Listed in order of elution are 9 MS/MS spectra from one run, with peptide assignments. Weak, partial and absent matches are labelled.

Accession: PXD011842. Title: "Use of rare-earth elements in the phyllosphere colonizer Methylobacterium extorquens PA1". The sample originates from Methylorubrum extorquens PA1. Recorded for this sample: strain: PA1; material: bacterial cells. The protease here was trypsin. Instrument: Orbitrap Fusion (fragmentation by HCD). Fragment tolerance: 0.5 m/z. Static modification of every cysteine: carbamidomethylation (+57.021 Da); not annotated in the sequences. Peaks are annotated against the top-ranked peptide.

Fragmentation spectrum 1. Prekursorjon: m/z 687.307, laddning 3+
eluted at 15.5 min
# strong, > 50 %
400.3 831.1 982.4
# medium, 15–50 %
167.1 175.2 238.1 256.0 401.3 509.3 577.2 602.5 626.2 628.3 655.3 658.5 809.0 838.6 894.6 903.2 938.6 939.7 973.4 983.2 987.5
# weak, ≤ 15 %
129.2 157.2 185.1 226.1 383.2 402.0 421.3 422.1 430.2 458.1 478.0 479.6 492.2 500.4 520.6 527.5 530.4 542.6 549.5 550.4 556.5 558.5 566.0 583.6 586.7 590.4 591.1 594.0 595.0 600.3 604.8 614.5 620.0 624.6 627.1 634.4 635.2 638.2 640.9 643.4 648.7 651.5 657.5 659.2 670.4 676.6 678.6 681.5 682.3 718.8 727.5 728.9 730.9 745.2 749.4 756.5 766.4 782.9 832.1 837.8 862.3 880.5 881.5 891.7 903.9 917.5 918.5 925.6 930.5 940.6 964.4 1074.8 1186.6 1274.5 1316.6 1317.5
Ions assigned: 175.2 (y1), 400.3 (y3), 880.5 (y7), 509.3 (y8++), 1316.6 (y11), 659.2 (y11++), 727.5 (y12++), 809.0 (y13++), 837.8 (y14++), 903.2 (y15++), 938.6 (y16++), 626.2 (y16+++), 982.4 (y17++), 655.3 (y17+++), 185.1 (b2), 256.0 (b3), 831.1 (b15++), 862.3 (y7-H2O), 167.1 (b2-H2O), 238.1 (b3-H2O), 157.2 (a2 or y1-H2O), 681.5 (precursor-H2O+++), 401.3 (y3 isotope), 881.5 (y7 isotope)
ID: PSAMGYHNQGHDSYDPKR (confidence 0.99)
Chemical formula: C87H126N28O29S
Measured neutral mass: 2058.899 Da
Specificity: one end was not made by the enzyme

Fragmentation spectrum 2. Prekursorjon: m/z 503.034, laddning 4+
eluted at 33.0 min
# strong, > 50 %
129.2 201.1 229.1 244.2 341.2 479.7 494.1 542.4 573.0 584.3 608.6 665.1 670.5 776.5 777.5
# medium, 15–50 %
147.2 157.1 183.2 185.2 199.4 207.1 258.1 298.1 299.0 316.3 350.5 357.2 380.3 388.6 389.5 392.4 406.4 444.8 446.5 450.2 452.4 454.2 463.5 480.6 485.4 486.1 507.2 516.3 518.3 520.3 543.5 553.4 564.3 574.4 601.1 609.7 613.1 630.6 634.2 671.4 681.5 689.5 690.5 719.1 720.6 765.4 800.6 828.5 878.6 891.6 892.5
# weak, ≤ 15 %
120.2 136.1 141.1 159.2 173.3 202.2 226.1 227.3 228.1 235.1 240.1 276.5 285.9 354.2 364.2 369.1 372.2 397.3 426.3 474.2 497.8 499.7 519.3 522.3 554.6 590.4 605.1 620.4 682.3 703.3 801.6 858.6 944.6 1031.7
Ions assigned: 147.2 (y1), 944.6 (y8), 1031.7 (y9), 516.3 (y9++), 573.0 (y10++), 608.6 (y11++), 665.1 (y12++), 229.1 (b2), 357.2 (b4), 454.2 (b5), 553.4 (b6), 681.5 (b7), 341.2 (b7++), 201.1 (a2), 258.1 (a3), 682.3 (b7 isotope)
ID: (carb)-GKGAPVQIALSGEEKPTRK (confidence 0.80)
Measured neutral mass: 2008.107 Da

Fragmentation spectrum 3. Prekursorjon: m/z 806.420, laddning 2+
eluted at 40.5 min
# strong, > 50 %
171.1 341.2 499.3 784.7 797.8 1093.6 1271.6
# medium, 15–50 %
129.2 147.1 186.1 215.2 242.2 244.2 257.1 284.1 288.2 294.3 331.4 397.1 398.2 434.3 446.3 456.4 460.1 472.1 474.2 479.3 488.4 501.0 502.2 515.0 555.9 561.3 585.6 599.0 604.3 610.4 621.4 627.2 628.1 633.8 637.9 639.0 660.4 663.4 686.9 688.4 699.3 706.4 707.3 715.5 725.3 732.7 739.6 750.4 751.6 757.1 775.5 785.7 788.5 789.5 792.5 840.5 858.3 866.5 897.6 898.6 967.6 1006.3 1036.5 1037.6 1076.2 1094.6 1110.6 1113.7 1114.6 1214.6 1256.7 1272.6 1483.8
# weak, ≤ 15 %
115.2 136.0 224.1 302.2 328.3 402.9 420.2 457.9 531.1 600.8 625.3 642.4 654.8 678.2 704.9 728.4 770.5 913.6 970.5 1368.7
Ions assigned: 147.1 (y1), 244.2 (y2), 341.2 (y3), 398.2 (y4), 499.3 (y5), 699.3 (y7), 897.6 (y9), 1110.6 (y11), 555.9 (y11++), 215.2 (b2), 302.2 (b3), 502.2 (b5), 715.5 (b7), 913.6 (b9), 1113.7 (b11), 1214.6 (b12), 1271.6 (b13), 1368.7 (b14), 129.2 (y1-H2O), 610.4 (y6-H2O), 1036.5 (y10-NH3), 1093.6 (y11-NH3), 284.1 (b3-H2O), 967.6 (b10-NH3), 474.2 (a5), 797.8 (precursor-H2O++), 898.6 (y9 isotope), 1037.6 (y10-NH3 isotope), 1094.6 (y11-NH3 isotope), 1114.6 (b11 isotope), 1272.6 (b13 isotope)
ID: (fo)-SVSLSGRPTAETGPPK (confidence 0.85)
Chemical formula: C68H114N20O25
Measured neutral mass: 1610.825 Da

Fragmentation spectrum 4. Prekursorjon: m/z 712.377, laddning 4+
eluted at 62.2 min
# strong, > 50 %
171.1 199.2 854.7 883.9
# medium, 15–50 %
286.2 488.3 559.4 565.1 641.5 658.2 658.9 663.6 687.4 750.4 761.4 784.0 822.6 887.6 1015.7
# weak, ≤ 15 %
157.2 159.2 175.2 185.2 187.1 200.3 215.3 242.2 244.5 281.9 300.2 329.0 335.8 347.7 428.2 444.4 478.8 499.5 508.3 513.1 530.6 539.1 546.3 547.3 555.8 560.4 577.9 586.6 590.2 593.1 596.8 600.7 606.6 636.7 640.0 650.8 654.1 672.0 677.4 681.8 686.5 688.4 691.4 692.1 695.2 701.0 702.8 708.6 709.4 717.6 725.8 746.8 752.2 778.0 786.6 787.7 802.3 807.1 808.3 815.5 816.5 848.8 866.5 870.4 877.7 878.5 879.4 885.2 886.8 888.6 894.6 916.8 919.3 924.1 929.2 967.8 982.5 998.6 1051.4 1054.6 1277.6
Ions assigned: 175.2 (y1), 488.3 (y5), 559.4 (y6), 687.4 (y7), 786.6 (y8), 887.6 (y9), 444.4 (y9++), 1015.7 (y10), 508.3 (y10++), 686.5 (y14++), 750.4 (y21+++), 854.7 (y24+++), 883.9 (y25+++), 199.2 (b2), 286.2 (b3), 157.2 (y1-H2O), 998.6 (y10-NH3), 815.5 (b15-H2O++), 171.1 (a2), 565.1 (y11++ or b10++), 658.2 (y13++ or y19+++), 916.8 (b17++ or y26+++), 688.4 (y7 isotope), 787.7 (y8 isotope), 888.6 (y9 isotope)
ID: VVSPDTFERPIYAGN(deam)AIQTVQAGAGKR (confidence 0.90)
Chemical formula: C125H200N36O40
Measured neutral mass: 2845.479 Da

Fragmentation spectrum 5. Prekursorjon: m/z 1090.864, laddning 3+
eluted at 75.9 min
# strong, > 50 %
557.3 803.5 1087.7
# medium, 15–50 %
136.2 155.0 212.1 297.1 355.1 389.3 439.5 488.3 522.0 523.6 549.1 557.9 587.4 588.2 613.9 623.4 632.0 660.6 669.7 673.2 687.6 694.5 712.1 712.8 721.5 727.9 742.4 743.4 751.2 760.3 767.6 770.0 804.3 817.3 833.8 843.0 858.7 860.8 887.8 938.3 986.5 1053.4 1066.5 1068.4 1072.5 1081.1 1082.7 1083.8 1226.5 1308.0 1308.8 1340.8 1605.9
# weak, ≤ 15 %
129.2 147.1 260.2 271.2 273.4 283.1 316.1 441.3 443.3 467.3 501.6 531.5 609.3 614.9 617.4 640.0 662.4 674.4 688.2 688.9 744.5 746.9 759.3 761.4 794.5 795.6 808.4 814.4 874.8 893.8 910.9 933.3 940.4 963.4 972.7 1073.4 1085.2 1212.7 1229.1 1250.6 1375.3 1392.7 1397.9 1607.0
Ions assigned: 147.1 (y1), 260.2 (y2), 389.3 (y3), 488.3 (y4), 587.4 (y5), 743.4 (y7), 858.7 (y8), 986.5 (y10), 1087.7 (y11), 1250.6 (y12), 1605.9 (y16), 803.5 (y16++), 522.0 (b9++), 557.3 (b10++), 1226.5 (b11), 613.9 (b11++), 687.6 (b12++), 355.1 (b3-NH3), 136.2 (immonium Y), 1607.0 (y16 isotope)
ID: CPNKDAEVQAIFYQPNSGYTGADGVVVEIK picked at isotope +1 (confidence 0.85)
Chemical formula: C144H221N37O48S
Measured neutral mass: 3269.570 Da (M+1 peak)

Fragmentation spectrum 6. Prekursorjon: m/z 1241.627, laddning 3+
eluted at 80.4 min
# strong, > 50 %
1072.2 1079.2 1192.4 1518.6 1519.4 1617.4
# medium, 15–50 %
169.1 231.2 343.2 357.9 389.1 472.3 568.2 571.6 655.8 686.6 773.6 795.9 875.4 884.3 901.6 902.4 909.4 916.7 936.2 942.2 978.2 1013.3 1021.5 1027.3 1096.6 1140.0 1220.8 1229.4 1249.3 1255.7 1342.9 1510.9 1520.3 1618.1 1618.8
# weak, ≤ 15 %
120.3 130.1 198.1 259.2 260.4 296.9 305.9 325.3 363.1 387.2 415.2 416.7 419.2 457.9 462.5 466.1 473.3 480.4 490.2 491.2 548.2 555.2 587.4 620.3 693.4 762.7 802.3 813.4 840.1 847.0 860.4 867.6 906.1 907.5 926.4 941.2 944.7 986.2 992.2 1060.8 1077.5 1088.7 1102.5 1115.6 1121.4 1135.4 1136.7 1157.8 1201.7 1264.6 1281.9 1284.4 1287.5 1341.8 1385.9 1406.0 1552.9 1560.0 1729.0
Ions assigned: 1385.9 (y14), 693.4 (y14++), 1079.2 (y21++), 1135.4 (y22++), 1192.4 (y23++), 1284.4 (y25++), 1341.8 (y26++), 1406.0 (y28++), 1518.6 (y30++), 419.2 (b4), 490.2 (b5), 587.4 (b6), 686.6 (b7), 472.3 (b5-H2O), 473.3 (b5-H2O isotope)
ID: IFTGAPVPEGADAILIQENAEAEGETVTAREPAAAGR picked at isotope +1 (confidence 0.75) / IFTGAPVPEGADAILIQEN(deam)AEAEGETVTAREPAAAGR (confidence 0.10)
Measured neutral mass: 3721.859 Da (M+1 peak)

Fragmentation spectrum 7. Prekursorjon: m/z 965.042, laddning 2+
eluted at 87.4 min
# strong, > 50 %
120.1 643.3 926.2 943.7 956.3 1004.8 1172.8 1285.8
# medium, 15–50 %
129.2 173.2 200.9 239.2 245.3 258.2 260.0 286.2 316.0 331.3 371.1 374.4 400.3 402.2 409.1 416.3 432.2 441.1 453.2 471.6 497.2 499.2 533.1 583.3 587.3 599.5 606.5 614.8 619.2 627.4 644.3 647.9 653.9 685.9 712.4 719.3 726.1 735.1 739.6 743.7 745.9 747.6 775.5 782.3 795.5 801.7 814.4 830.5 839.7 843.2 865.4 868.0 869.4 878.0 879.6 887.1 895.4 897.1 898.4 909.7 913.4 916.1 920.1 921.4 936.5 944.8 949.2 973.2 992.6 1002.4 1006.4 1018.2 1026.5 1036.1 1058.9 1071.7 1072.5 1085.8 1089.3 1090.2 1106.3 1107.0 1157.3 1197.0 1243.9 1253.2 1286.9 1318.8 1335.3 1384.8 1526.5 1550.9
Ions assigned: 643.3 (y6), 869.4 (y8), 1071.7 (y10), 1172.8 (y11), 1285.8 (y12), 1384.8 (y13), 878.0 (y16++), 432.2 (b3), 129.2 (y1-H2O), 286.2 (b2-NH3), 627.4 (b5-NH3), 830.5 (a7), 956.3 (precursor-H2O++), 1072.5 (y10 isotope), 1286.9 (y12 isotope)
ID: (carb)-MKELVITDSILPTQAVK (confidence 0.80) / MK(carb)ELVITDSILPTQAVK (confidence 0.05)
Measured neutral mass: 1928.069 Da

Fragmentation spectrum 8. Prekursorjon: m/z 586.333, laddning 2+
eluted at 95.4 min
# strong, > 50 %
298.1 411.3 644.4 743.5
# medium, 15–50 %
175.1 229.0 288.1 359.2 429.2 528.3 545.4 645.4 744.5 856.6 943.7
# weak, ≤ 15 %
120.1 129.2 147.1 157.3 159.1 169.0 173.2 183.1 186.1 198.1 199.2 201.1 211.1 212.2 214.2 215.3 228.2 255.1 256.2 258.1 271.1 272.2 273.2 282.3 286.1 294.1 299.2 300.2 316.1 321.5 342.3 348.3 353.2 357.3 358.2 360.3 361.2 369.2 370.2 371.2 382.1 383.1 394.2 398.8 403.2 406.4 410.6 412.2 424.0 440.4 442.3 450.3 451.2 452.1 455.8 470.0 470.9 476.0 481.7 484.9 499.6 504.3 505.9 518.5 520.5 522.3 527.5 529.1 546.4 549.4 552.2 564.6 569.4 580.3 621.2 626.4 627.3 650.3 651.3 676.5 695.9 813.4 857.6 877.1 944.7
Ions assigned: 175.1 (y1), 359.2 (y3), 545.4 (y4), 644.4 (y5), 743.5 (y6), 856.6 (y7), 943.7 (y8), 229.0 (b2), 316.1 (b3), 429.2 (b4), 528.3 (b5), 813.4 (b7), 211.1 (b2-H2O), 298.1 (b3-H2O), 411.3 (b4-H2O), 201.1 (a2), 288.1 (a3 or y2), 159.1 (immonium W), 360.3 (y3 isotope), 546.4 (y4 isotope), 645.4 (y5 isotope), 744.5 (y6 isotope), 857.6 (y7 isotope), 944.7 (y8 isotope)
ID: (carb)-GQSLVVWAIR (confidence 0.90)
Chemical formula: C53H86N16O14
Measured neutral mass: 1170.651 Da

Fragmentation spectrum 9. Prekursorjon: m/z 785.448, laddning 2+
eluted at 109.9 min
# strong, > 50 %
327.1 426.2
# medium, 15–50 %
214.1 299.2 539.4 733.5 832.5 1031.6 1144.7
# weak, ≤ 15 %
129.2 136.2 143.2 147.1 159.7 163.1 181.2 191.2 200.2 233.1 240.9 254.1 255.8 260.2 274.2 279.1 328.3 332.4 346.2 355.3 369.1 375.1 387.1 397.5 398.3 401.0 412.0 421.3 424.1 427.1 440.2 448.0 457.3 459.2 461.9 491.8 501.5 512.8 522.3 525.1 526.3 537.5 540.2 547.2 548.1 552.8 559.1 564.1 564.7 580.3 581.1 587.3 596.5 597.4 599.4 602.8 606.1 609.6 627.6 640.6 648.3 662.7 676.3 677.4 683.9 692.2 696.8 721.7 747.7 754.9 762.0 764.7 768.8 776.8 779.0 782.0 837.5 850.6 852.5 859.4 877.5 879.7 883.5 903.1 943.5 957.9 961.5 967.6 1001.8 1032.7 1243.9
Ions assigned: 147.1 (y1), 260.2 (y2), 375.1 (y3), 547.2 (y5), 676.3 (y6), 733.5 (y7), 832.5 (y8), 1031.6 (y10), 1144.7 (y11), 1243.9 (y12), 214.1 (b2), 327.1 (b3), 426.2 (b4), 539.4 (b5), 837.5 (b8), 943.5 (y9-NH3), 299.2 (a3), 776.8 (precursor-H2O++), 427.1 (b4 isotope), 540.2 (b5 isotope), 1032.7 (y10 isotope)
ID: (carb)-LGLVLAQVGETADIK (confidence 0.85)
Chemical formula: C69H120N18O23
Measured neutral mass: 1568.881 Da